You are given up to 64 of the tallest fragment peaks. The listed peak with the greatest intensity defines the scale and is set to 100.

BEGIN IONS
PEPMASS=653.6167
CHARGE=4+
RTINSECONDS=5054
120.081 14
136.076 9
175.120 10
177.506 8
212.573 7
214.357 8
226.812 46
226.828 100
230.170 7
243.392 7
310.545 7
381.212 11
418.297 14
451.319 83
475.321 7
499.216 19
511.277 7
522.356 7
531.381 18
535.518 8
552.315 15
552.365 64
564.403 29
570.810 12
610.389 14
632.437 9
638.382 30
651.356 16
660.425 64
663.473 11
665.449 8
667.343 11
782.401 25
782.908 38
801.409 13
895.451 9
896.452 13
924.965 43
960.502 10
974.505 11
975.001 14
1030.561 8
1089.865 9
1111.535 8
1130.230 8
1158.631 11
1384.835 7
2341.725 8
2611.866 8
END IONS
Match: [+304.2071]-LIEPTDGQIIFDGQDITK[+304.2071]
How sure: probable, 90%
Modifications: a TMTpro tag on the N-terminus and a TMTpro tag on K18
Precursor error: -1.0 ppm
Cleavages seen: 8 of 17
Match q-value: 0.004
Taxon: Bdellovibrio bacteriovorus
Precursor neutral mass: 2610.438 Da
Order not shown by the fragments: P4-G7, I9-D15
Fragment assignments: 120.081 [imm. F], 418.297 [b1], 451.319 [y1], 499.216 [internal PTDGQ], 531.381 [b2], 552.365 [y2], 660.425 [b3], 665.449 [y3], 1030.561 [b7], 1158.631 [b8]

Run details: Organism: Bdellovibrio bacteriovorus HD100. The sample: strain: HD100 and K-12 MG1655; material: cell pellet; genotype: wild type; medium: Ca/HEPES buffer. The digestion used trypsin. Mass spectrometer: Orbitrap Fusion Lumos.